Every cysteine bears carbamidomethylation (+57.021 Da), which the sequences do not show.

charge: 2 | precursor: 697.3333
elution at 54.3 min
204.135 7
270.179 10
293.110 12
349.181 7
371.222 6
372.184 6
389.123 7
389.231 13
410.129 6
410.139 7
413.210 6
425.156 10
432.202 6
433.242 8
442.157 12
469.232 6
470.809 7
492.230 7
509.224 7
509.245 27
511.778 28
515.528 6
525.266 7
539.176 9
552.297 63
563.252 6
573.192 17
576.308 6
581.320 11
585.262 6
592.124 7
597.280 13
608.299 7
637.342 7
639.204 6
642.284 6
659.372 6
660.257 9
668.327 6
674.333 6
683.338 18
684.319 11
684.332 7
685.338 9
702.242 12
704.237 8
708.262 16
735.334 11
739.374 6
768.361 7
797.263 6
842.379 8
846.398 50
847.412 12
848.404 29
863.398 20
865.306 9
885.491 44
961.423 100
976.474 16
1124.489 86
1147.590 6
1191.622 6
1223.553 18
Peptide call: GLVYDYMYELK
Chance of being right: 99%
Theoretical neutral mass: 1392.6635 Da
Precursor error: -8.2 ppm
Intensity explained: 42%
Bonds covered: 7 of 10
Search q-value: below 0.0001
Order not fixed by the main ion series: G1-L2, E9-K11
Marked peaks: y3 = 389.23 | y4 = 552.30 | y5 = 683.34 | y6 = 846.40 | y7 = 961.42 | y8 = 1124.49 | y9 = 1223.55 | b3 = 270.18 | b4 = 433.24 | b7 = 842.38 | y3-H2O = 371.22 | int. YDY = 442.16

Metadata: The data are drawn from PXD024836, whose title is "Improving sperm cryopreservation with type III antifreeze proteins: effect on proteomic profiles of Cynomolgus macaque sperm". Sample conditions: organism: Macaca fascicularis; material: sperm. Digestion: trypsin. Mass spectrometer: timsTOF Pro.